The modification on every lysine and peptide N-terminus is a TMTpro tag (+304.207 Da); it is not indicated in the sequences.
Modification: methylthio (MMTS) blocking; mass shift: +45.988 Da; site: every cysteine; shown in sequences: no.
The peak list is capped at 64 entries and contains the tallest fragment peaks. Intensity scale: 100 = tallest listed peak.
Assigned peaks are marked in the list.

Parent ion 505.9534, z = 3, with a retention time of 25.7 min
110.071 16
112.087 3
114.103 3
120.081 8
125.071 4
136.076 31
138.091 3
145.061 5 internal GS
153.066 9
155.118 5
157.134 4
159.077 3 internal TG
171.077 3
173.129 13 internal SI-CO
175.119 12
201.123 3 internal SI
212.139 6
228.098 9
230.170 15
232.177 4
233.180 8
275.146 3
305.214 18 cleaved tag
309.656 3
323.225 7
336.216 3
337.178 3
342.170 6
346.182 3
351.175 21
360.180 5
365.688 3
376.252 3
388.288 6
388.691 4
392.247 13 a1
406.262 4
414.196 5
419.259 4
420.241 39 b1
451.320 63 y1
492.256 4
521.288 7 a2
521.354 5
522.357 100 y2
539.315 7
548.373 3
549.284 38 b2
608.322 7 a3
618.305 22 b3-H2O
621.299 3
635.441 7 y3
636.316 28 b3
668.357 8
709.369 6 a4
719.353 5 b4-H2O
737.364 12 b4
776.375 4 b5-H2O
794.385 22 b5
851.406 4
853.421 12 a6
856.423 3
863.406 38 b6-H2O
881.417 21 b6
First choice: DESTGSIAK (99%)
PTMs: only the fixed ones | Molecular formula: C52[13C]14H112N12[15N]4O23 | Calculated mass: 1514.8437 Da | Error: -3.5 ppm | Cleavages seen: 8 of 8 | Source protein: Fructose-bisphosphate aldolase A (ALDOA, P04075) | Protein positions: 34-42 | Organism: Homo sapiens | Observed mass: 1514.838 Da | Order taken from the database: none

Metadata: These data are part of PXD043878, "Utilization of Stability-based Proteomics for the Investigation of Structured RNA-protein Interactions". Sample from Homo sapiens. The sample: strain: LNCaP; material: nuclear lysate. Protease: trypsin. For these measurements the instrument was Orbitrap Exploris 480 and fragmentation was done by HCD.